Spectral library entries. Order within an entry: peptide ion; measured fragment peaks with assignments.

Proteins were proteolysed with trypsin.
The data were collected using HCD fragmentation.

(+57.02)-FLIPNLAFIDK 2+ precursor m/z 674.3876
(101.0710 : 20)
(101.9468 : 17)
(110.0713 : 26)
(120.0806 : 170) immonium F
(127.0865 : 10)
(129.1020 : 37) y1-H2O
(130.0648 : 16)
(130.0859 : 19) y1-NH3
(132.0806 : 56)
(136.0754 : 54)
(141.1020 : 19)
(143.1177 : 22)
(147.1124 : 26) y1
(158.0922 : 11)
(159.0908 : 25)
(166.0860 : 25)
(175.1183 : 10)
(177.1017 : 559) a1
(183.1487 : 33) int. IP-CO
(193.0973 : 10)
(199.1810 : 11)
(200.1381 : 11) int. NL-CO
(211.1433 : 27) int. IP
(212.1027 : 83) int. PN
(226.1189 : 13)
(228.1338 : 14) int. NL
(229.1532 : 23)
(233.1643 : 20) int. FI-CO
(245.1643 : 52)
(261.1570 : 14) int. FI
(262.1387 : 40) y2
(263.1375 : 33)
(273.1591 : 35)
(290.1853 : 999) a2
(299.1703 : 12) int. NLA
(318.1801 : 420) b2
(325.1861 : 94) int. IPN
(332.1954 : 16) int. LAF
(368.2274 : 19)
(375.2226 : 19) y3
(379.1963 : 20)
(396.2239 : 88) int. PNLA
(431.2630 : 16) b3
(438.2685 : 13) int. LIPN
(446.2399 : 16) int. NLAF
(459.2582 : 23) y8(2+)
(509.3040 : 17)
(515.2952 : 35)
(522.2913 : 70) y4
(526.2645 : 33)
(543.2914 : 102) int. PNLAF
(593.3280 : 39) y5
(628.3807 : 29)
(639.3482 : 10)
(656.3752 : 55) int. PNLAFI
(706.4097 : 27) y6
(769.4589 : 11)
(771.4007 : 31)
(820.4547 : 23) y7
(821.4435 : 14)
(917.5066 : 306) y8
(1030.5950 : 94) y9
(1143.6700 : 16) y10
Confidence: fairly confident, 85%

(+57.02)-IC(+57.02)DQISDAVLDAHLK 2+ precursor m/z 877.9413
(129.1013 : 172) y1-H2O
(136.0748 : 277)
(143.1169 : 999) a1
(167.0798 : 112)
(169.0958 : 75)
(169.1322 : 116)
(185.0905 : 105)
(186.0860 : 97)
(188.1380 : 311)
(196.0701 : 94)
(197.1271 : 123)
(201.1221 : 92)
(209.1035 : 75)
(214.0809 : 61)
(229.1162 : 64)
(232.1279 : 67)
(237.1347 : 66)
(244.0909 : 67)
(251.1486 : 121)
(256.1635 : 68)
(260.1219 : 251)
(260.1942 : 68) y2
(261.1537 : 88)
(266.1478 : 425)
(276.0627 : 72)
(283.1383 : 144)
(284.1588 : 391)
(303.1457 : 166) a2
(322.1842 : 93) int. AHL
(324.1268 : 68) int. DAH
(331.1411 : 317) b2
(355.1612 : 64)
(355.2313 : 212)
(369.1319 : 184)
(383.2258 : 379)
(397.2536 : 159) y3
(404.1205 : 195) int. C(+57.02)DQ
(426.2042 : 61)
(426.2668 : 85)
(436.2533 : 174)
(437.2122 : 79) int. LDAH
(446.1651 : 217) b3
(454.2624 : 169)
(463.1918 : 191)
(468.2907 : 297) y4
(525.2624 : 100)
(574.2250 : 303) b4
(583.3202 : 129) y5
(619.3406 : 140)
(687.3069 : 99) b5
(696.4006 : 143) y6
(795.4709 : 69) y7
(809.3698 : 80)
(842.4813 : 79)
(866.5047 : 161) y8
(922.4540 : 122)
(941.5539 : 60)
(981.5300 : 68) y9
(1068.5604 : 377) y10
(1181.6438 : 126) y11
(1285.6782 : 175)
(1292.6836 : 60) y12-NH3
(1424.7362 : 77) y13
(1425.7338 : 78) y13 13C
Confidence: fairly confident, 85%

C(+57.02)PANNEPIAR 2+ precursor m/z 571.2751
(84.0443 : 97) immonium E-H2O
(84.0806 : 383)
(86.0962 : 595) immonium L/I
(87.0549 : 76) immonium N
(101.0707 : 132)
(110.0711 : 999)
(120.0806 : 99)
(129.1020 : 603)
(130.0859 : 130)
(133.0427 : 366) a1
(136.0753 : 163)
(139.0863 : 190)
(141.1020 : 261)
(143.1176 : 148)
(147.1121 : 151)
(158.0923 : 137) y1-NH3
(159.1125 : 203)
(166.0609 : 161)
(167.0804 : 122)
(169.0966 : 147)
(175.1186 : 551) y1
(182.0808 : 214)
(183.1489 : 110)
(186.1232 : 106)
(187.1075 : 188)
(193.0963 : 90)
(203.0657 : 133)
(211.1426 : 97)
(212.0843 : 95)
(213.0687 : 300)
(220.1078 : 413)
(221.1397 : 186)
(230.0950 : 115) a2
(240.0791 : 132) b2-H2O
(241.0630 : 255)
(246.1555 : 197) y2
(249.1353 : 128)
(258.0905 : 114) b2
(260.1959 : 76)
(266.0954 : 95)
(266.1608 : 100)
(267.1086 : 103)
(277.1297 : 161)
(284.1049 : 130)
(294.1554 : 153)
(312.0995 : 116)
(329.1268 : 381) b3
(429.6873 : 598)
(439.2671 : 86) y4-NH3
(456.2915 : 798) y4
(477.2404 : 300)
(491.2601 : 127) y9(2+)
(562.2689 : 180) parent-H2O(2+)
(567.3240 : 83) y5-H2O
(585.3351 : 121) y5
(592.2672 : 287)
(699.3764 : 204) y6
(721.3085 : 389)
(741.4500 : 155)
(796.4007 : 86) y7-NH3
(813.4182 : 268) y7
(858.3696 : 103)
(867.4297 : 81) y8-NH3
(884.4575 : 330) y8
Confidence: confident, 99%

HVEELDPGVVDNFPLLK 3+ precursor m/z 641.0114
(132.1011 : 64)
(136.0753 : 217)
(143.1174 : 186)
(147.1122 : 181) y1
(155.0810 : 282) int. PG
(159.0908 : 91)
(166.0850 : 63)
(169.0969 : 73)
(173.1282 : 92)
(175.1190 : 68)
(182.0805 : 87)
(183.1487 : 90) int. PL-CO
(188.0706 : 87)
(199.1797 : 125) int. LL-CO
(201.1227 : 138) int. VE-CO
(205.0964 : 64)
(209.1393 : 283) a2
(211.1435 : 173) int. PL
(215.1023 : 85) int. VD
(215.1384 : 76)
(219.1479 : 62)
(226.1182 : 89)
(226.1537 : 108)
(227.1748 : 95) int. LL
(229.1176 : 216) int. VE
(230.0762 : 100) int. DN
(235.1052 : 67)
(237.1343 : 392) b2
(247.1440 : 74)
(254.1486 : 119) int. PGV
(260.1963 : 156) y2
(277.1177 : 69)
(324.2258 : 99) int. PLL
(329.1450 : 98) int. VDN
(348.1640 : 124) b3-H2O
(366.1745 : 98) b3
(376.1850 : 157)
(377.1439 : 62) int. DNF
(468.2425 : 71) int. PGVVD
(470.3319 : 632) y4
(495.2162 : 228) b4
(522.2352 : 146)
(580.3104 : 60) a5
(600.3452 : 60)
(608.3021 : 220) b5
(617.4023 : 120) y5
(650.3265 : 61)
(680.2950 : 69)
(705.3152 : 73) b6-H2O
(723.3281 : 999) b6
(727.3683 : 74)
(731.4447 : 198) y6
(779.3610 : 76)
(797.4001 : 101)
(846.4696 : 468) y7
(877.4027 : 704) b8
(908.3939 : 72)
(912.4170 : 76)
(945.5378 : 451) y8
(976.4702 : 235) b9
(1013.4635 : 125)
(1055.4740 : 64)
(1101.6187 : 80) y10
(1183.5875 : 69)
Confidence: fairly confident, 90%